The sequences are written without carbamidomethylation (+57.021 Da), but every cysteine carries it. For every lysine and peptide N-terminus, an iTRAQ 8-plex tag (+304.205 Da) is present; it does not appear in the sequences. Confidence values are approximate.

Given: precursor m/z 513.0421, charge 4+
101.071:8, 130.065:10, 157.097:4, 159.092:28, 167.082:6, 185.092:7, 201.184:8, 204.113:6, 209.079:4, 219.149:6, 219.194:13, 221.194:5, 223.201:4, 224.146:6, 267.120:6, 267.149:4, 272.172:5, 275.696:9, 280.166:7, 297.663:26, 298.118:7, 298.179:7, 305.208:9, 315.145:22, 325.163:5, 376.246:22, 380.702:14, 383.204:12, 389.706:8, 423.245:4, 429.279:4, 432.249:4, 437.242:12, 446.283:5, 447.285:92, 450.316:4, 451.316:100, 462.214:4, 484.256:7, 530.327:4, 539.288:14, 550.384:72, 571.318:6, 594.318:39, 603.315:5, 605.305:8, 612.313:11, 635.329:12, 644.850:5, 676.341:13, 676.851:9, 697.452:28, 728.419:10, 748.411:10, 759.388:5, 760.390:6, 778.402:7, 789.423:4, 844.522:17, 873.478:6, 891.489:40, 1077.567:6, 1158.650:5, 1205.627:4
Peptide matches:
- AAM[Oxidation]PSIWQFFVK [high]
Modified residues: oxidation on M3 | Elemental formula: C84[13C]14H149N21[15N]2O22S | Precursor error: +0.7 ppm | Matched intensity: 67% | Bond coverage: 10 of 11 | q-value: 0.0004 | Protein: glutamate synthase (ferredoxin) (PHATRDRAFT_56605, B7FPU3) | Position in protein: 210-221 | Organism: Phaeodactylum tricornutum | Neutral mass: 2048.139 Da | Order not fixed by the main ion series: P4-S5
Matched peaks: 101.071 [imm(Q)]; 157.097 [int PS-CO]; 159.092 [imm(W)]; 167.082 [int PS-H2O]; 185.092 [int PS]; 275.696 [y2++]; 315.145 [int WQ]; 376.246 [b1]; 429.279 [b2-H2O]; 447.285 [b2]; 451.316 [y1]; 462.214 [int WQF]; 484.256 [int PSIW]; 550.384 [y2]; 571.318 [y6-NH3++]; 594.318 [b3]; 612.313 [int PSIWQ]; 697.452 [y3]; 728.419 [y9++]; 760.390 [b5-H2O]; 778.402 [b5]; 844.522 [y4]; 873.478 [b6-H2O]; 891.489 [b6]; 1077.567 [b7]; 1158.650 [y6]; 1205.627 [b8]

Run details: The sample derives from Phaeodactylum tricornutum. The sample: material: cells. Digested with trypsin. The instrument used was LTQ Orbitrap Velos.